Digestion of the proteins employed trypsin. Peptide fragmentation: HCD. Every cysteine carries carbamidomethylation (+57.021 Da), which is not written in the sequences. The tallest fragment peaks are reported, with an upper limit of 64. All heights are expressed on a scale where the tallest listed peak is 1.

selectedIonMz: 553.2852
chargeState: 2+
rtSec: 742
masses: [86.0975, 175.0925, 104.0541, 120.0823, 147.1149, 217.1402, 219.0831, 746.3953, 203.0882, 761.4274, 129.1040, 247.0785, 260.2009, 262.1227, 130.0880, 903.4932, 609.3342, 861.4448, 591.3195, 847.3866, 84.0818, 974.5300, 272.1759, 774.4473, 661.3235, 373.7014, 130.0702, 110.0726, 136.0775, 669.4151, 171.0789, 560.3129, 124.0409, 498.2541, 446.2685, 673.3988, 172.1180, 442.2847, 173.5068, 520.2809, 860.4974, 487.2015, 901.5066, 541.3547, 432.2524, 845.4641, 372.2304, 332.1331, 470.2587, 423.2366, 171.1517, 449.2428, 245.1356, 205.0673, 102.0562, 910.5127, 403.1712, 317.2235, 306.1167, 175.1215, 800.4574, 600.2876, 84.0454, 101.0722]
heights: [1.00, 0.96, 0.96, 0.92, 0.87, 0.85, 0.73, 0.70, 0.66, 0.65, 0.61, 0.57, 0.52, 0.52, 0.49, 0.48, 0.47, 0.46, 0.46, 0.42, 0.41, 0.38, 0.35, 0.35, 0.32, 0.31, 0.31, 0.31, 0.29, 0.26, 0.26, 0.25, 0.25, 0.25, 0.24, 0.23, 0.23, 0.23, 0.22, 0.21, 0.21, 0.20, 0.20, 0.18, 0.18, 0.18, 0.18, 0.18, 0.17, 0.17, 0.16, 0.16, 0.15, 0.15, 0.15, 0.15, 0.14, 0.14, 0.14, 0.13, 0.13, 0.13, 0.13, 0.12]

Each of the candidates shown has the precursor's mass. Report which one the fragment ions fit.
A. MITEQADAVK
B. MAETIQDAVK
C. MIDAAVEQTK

B, that is, MAETIQDAVK. Ion types: b and y; matched: 6 for A, 10 for B and 6 for C.

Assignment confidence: 0.99
Labelled peaks: 147.1149 -> y1, 317.2235 -> y3, 432.2524 -> y4, 560.3129 -> y5, 673.3988 -> y6, 774.4473 -> y7, 903.4932 -> y8, 974.5300 -> y9, 203.0882 -> b2, 332.1331 -> b3, 129.1040 -> y1-18, 130.0880 -> y1-17, 175.0925 -> a2, 84.0454 -> immonium E-18, 84.0818 -> immonium K-17, 86.0975 -> immonium L/I, 101.0722 -> immonium Q, 102.0562 -> immonium E, 104.0541 -> immonium M